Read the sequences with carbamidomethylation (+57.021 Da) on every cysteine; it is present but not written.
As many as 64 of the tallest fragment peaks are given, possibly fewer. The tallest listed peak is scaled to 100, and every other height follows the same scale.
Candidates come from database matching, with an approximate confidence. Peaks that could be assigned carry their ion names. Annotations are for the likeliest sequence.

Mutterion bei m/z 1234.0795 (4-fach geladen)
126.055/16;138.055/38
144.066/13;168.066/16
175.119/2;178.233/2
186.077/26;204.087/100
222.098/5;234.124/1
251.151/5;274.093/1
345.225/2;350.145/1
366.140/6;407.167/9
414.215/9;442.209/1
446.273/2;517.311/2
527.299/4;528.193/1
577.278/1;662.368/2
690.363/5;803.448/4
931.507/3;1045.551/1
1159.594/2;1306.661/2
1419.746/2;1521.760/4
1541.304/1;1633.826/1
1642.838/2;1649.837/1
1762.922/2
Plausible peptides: not identified
Observed mass: 4932.289 Da

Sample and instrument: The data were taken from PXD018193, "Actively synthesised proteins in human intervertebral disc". Organism of origin: Homo sapiens. Sample conditions: material: nucleus pulposus; treatment: ex vivo explant culture with heavy arginine and lysine in hypoxia (1% oxygen); time: 7 days; medium: arginine- and lysine-free alpha-MEM with 10% dialysed FBS, Arg6 and Lys4. Proteins were proteolysed with trypsin. Instrument: Orbitrap Fusion Lumos (fragmentation by HCD).